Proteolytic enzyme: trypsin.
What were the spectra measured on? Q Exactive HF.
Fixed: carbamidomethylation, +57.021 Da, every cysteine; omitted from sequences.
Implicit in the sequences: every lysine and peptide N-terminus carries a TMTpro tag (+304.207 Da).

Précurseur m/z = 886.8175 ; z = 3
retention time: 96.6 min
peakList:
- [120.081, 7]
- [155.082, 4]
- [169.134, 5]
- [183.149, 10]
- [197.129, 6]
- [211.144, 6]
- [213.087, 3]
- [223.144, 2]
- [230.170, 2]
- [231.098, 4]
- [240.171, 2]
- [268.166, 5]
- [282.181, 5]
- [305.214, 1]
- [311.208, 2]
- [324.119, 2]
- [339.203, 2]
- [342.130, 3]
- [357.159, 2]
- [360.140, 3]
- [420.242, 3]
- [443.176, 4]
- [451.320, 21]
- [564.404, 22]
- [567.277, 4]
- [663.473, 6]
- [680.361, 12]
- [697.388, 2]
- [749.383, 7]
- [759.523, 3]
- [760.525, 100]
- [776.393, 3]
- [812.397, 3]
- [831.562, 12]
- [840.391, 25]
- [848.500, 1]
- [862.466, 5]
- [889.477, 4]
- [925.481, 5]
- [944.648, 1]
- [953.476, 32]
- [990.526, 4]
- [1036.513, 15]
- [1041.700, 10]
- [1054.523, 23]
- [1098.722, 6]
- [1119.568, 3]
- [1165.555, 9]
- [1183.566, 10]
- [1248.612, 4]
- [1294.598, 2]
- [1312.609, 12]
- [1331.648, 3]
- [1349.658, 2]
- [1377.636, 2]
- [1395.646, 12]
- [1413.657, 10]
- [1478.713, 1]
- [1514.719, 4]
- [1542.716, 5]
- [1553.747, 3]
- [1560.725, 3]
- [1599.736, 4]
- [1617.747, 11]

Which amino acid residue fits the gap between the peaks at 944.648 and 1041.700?
The gap is 97.052, which matches proline (P), residue mass 97.053.

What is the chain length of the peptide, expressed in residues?
18 residues.

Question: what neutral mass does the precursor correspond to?
The neutral mass is 2657.431 Da, from (m/z − 1.00728) × 3.

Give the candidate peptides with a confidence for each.
* DM[Oxidation]LCITEETFGPLAPVIK [99%]

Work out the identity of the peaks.
120.08	Imm-F
155.08	internal-GP
169.13	internal-PV-CO
183.15	internal-PL-CO
197.13	internal-PV
211.14	internal-PL
213.09	internal-TE-H2O
231.10	internal-TE
268.17	internal-GPL
282.18	internal-PLA
305.21	tag ion
339.20	internal-GPLA
342.13	internal-TEE-H2O
360.14	internal-TEE
420.24	b1
451.32	y1
564.40	y2
567.28	b2
663.47	y3
680.36	b3
760.53	y4
776.39	b4-CH4SO
812.40	a4
831.56	y5
840.39	b4
889.48	b5-CH4SO
925.48	a5
944.65	y6
953.48	b5
990.53	b6-CH4SO
1036.51	b6-H2O
1041.70	y7
1054.52	b6
1098.72	y8
1119.57	b7-CH4SO
1165.56	b7-H2O
1183.57	b7
1248.61	b8-CH4SO
1294.60	b8-H2O
1312.61	b8
1349.66	b9-CH4SO
1395.65	b9-H2O
1413.66	b9
1542.72	b10-H2O
1553.75	b11-CH4SO
1560.73	b10
1599.74	b11-H2O
1617.75	b11

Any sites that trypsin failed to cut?
No site was missed.